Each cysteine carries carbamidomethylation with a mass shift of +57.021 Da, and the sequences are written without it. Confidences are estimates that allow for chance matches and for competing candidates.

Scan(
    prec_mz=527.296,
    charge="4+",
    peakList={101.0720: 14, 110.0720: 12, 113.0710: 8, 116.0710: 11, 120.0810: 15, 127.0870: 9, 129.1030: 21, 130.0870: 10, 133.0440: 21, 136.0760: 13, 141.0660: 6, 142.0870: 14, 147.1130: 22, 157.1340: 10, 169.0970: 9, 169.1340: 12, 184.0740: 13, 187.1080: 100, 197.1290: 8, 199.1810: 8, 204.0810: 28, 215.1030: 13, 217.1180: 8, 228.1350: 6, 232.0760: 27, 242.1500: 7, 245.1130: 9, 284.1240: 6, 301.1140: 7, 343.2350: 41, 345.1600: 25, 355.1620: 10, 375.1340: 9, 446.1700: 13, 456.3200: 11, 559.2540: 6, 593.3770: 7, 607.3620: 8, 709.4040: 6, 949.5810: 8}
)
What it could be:
- DVCALLQTE(me)IDKLHLPVK (0.75)
Ion assignments:
147.1130 → y1
343.2350 → y3
456.3200 → y4
593.3770 → y5
949.5810 → y8
215.1030 → b2
375.1340 → b3
446.1700 → b4
559.2540 → b5
129.1030 → y1-H2O
130.0870 → y1-NH3
709.4040 → y12-NH3²⁺
187.1080 → a2
169.1340 → int(PV-CO)
197.1290 → int(PV)
204.0810 → int(CA-CO)
217.1180 → int(TE(me)-CO)
232.0760 → int(CA)
242.1500 → int(LQ)
245.1130 → int(TE(me))
345.1600 → int(CAL)
101.0720 → immonium Q
110.0720 → immonium H
133.0440 → immonium C(cam)

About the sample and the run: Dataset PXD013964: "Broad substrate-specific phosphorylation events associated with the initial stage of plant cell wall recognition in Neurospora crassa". The biological source of the sample is Neurospora crassa. Sample details: strain: FGSC 2489; genotype: wild type; medium: Vogel's salts, pre-grown on 2% sucrose; treatment: D-galacturonic acid + L-rhamnose; dose: 1 mM each; time: 2 minute. The peptides come from proteins digested with trypsin. Spectra from Q Exactive.